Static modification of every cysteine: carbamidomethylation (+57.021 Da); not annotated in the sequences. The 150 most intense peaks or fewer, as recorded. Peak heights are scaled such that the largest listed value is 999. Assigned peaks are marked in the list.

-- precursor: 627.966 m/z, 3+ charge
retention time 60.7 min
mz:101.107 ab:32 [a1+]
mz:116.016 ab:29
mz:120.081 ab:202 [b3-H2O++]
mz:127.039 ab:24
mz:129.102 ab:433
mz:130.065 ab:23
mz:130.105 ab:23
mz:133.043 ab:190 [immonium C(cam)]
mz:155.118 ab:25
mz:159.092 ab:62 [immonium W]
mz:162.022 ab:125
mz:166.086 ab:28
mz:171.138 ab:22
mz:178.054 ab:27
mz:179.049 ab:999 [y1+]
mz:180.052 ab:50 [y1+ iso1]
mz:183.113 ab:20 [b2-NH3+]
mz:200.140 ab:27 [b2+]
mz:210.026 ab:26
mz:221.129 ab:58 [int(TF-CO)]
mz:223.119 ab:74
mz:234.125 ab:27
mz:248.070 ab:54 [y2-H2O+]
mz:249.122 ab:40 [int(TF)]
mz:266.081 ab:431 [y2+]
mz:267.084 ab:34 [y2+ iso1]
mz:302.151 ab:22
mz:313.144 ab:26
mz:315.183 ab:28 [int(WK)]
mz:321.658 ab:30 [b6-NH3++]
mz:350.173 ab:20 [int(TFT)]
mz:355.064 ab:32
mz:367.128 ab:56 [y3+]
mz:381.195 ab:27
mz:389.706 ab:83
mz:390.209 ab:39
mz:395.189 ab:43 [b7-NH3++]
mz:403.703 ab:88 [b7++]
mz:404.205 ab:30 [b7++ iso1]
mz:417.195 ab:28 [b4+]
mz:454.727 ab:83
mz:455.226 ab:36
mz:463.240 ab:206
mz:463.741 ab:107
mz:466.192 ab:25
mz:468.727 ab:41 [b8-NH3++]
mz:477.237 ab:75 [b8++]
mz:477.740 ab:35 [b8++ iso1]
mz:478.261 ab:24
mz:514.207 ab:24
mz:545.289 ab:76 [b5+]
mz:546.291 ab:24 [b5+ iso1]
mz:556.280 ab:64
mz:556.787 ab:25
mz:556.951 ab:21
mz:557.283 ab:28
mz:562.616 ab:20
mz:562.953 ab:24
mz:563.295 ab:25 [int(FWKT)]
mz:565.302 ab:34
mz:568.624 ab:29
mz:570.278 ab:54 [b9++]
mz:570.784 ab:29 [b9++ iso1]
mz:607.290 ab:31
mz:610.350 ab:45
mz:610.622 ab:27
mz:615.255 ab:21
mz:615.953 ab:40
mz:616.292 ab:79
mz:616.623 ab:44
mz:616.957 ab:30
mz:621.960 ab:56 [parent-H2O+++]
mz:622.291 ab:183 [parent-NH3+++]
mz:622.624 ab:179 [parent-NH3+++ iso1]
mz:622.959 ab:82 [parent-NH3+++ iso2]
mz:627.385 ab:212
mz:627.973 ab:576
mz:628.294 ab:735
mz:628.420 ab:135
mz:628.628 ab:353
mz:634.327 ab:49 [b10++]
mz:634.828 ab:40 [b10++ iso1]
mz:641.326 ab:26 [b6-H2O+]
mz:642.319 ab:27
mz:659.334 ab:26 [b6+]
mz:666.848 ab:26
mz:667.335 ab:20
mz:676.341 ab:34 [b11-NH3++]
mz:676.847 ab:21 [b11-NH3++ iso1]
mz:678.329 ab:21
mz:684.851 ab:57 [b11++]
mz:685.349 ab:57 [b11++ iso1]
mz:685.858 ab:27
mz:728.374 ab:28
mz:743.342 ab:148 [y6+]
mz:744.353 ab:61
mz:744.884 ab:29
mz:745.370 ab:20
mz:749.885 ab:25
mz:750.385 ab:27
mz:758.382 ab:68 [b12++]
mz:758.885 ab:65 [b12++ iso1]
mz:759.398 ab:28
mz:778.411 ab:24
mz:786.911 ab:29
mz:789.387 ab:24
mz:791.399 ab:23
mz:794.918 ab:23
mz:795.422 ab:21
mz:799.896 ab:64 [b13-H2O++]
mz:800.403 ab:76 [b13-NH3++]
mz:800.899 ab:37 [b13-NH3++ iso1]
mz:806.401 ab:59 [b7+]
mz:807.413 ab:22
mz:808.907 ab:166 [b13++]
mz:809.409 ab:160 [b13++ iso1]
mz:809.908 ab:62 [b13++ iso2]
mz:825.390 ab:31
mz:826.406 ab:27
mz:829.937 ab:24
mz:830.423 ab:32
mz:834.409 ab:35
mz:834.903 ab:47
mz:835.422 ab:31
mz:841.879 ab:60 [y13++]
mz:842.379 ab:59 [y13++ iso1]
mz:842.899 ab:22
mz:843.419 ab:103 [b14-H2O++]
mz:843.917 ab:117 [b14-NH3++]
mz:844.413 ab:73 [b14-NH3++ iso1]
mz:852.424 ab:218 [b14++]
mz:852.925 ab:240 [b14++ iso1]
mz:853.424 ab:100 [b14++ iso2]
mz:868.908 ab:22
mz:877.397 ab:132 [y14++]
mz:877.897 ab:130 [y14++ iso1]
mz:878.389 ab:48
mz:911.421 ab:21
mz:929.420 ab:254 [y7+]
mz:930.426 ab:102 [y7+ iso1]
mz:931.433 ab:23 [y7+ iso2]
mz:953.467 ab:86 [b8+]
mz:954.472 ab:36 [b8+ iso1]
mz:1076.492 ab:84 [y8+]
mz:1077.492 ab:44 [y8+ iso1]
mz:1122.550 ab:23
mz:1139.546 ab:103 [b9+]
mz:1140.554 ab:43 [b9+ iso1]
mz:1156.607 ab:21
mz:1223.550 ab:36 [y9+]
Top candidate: KAGCKNFFWKTFTSC
How sure: almost certain, 99%
Mods: only the fixed ones | Matched intensity: 57% | Backbone bonds with an ion: 13 of 14 | From protein: Somatostatin (SST, P61278) | Protein positions: 102-116 | Order not fixed by the main ion series: G3-C4

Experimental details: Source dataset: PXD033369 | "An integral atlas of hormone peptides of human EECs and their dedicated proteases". The analysed material came from Homo sapiens. Sample conditions: genotype: CPE knockout. Keep in mind that nobody digested this sample with a protease before measuring it. The mass spectrometer used for acquisition was Orbitrap Exploris 480.